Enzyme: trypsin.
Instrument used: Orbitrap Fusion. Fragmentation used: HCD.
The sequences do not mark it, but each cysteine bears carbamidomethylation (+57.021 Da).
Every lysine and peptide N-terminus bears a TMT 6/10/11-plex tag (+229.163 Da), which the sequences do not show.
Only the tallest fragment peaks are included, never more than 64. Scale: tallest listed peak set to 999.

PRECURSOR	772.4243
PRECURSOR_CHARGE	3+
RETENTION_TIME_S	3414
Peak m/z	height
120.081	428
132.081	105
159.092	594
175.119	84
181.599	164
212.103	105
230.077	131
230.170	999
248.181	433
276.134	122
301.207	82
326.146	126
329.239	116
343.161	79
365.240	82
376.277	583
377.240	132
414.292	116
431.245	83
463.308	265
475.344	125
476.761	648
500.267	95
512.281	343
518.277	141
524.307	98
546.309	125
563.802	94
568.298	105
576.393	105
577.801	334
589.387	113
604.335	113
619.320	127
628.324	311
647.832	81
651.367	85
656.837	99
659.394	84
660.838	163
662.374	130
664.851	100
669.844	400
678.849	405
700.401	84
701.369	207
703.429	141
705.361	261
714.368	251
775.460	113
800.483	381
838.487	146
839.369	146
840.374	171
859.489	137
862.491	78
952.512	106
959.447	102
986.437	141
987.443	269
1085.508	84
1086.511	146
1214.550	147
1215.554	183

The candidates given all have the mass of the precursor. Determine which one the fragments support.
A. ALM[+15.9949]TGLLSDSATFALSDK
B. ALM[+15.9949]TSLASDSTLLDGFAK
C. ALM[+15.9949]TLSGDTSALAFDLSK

C, namely ALM[+15.9949]TLSGDTSALAFDLSK.

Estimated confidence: 99%
Peak identities: 376.277 is y1 | 463.308 is y2 | 576.393 is y3 | 838.487 is y5 | 301.207 is b1 | 414.292 is b2 | 662.374 is b4 | 775.460 is b5 | 862.491 is b6 | 120.081 is imm F | 230.170 is intact tag